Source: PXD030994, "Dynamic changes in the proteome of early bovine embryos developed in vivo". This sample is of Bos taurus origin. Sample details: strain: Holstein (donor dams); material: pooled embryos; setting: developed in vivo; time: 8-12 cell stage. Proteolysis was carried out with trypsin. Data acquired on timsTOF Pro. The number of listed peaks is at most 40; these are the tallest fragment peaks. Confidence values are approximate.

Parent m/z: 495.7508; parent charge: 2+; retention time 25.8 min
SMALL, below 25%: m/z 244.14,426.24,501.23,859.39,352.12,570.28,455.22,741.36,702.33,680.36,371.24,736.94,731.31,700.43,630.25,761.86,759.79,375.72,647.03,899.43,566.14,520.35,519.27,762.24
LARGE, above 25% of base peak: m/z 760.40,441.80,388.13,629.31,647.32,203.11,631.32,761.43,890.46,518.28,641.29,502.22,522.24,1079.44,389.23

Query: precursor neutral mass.
Computed: 989.487 Da. Method: (m/z − 1.00728) × 2.

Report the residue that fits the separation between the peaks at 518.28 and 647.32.
Gap 129.04: glutamate (E), residue mass 129.04.

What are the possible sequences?
1. TEIEEELK | 0.99

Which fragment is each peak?
203.11  a2+
388.13  internal EEE
389.23  y3+
455.22  b4-H2O+
518.28  y4+
629.31  y5-H2O+
647.32  y5+
731.31  b6+
760.40  y6+

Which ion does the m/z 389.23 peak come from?
The peak at m/z 389.23 is assigned to y3+, which represents the last 3 residues (ELK), charge 1+.

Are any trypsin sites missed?
Missed sites: 0.